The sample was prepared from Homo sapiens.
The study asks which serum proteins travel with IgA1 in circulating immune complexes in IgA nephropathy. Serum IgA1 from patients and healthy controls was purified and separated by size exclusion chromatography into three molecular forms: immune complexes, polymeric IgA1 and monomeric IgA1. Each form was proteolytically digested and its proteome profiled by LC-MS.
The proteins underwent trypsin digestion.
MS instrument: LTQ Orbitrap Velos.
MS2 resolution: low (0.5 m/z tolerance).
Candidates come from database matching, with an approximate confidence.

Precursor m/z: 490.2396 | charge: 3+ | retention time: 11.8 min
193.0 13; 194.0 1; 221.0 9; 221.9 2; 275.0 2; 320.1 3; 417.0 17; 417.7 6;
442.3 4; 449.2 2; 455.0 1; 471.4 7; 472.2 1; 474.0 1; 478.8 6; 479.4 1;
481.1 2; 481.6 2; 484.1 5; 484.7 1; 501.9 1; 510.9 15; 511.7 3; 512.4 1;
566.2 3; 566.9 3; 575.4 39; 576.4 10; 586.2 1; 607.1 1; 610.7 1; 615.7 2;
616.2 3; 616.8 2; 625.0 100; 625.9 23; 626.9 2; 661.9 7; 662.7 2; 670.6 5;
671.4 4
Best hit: GYVEHSVRYQCK
Confidence in the match: 0.99
Modified residues: none
Monoisotopic mass: 1467.6929 Da
Error: +2.8 ppm
Measured neutral mass: 1467.697 Da
Residues the ladder does not order: S6-C11
Ions assigned: 193.0 is a2, 221.0 is b2, 320.1 is b3, 417.0 is y10 3+, 442.3 is y7 2+, 471.4 is y11 3+, 510.9 is y8 2+, 575.4 is y9 2+, 625.0 is y10 2+, 661.9 is b11 2+